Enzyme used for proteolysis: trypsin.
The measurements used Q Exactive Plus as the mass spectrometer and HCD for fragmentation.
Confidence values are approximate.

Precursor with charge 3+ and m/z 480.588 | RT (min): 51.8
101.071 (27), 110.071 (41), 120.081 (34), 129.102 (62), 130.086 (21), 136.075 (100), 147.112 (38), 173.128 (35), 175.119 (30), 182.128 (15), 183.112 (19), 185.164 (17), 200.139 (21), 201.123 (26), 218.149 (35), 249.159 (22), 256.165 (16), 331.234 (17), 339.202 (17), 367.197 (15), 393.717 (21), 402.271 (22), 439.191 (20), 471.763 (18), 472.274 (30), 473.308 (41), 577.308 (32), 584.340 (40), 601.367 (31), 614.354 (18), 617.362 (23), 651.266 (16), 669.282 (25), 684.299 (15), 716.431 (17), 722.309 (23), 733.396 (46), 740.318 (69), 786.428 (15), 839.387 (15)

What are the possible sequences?
SDVHTEAVQAALAK - 99%

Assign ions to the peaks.
y1 (147.112) | y2 (218.149) | y3 (331.234) | y4 (402.271) | y5 (473.308) | y6 (601.367) | b4 (439.191) | b6 (669.282) | b7 (740.318) | b8 (839.387) | y1-H2O (129.102) | y1-NH3 (130.086) | y2-H2O (200.139) | y2-NH3 (201.123) | y6-NH3 (584.340) | b6-H2O (651.266) | b7-H2O (722.309) | internal-AAL (256.165) | Imm-Q (101.071) | Imm-H (110.071)

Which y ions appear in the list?
y1, y2, y3, y4, y5 and y6.

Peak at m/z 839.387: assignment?
The signal at m/z 839.387 corresponds to b8, namely the first 8 residues (SDVHTEAV), charge 1+.

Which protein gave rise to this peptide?
Disco interacting protein 2 homolog C (Dip2c, E9PWR4), residues 89 to 102 (shared; other genes: 1).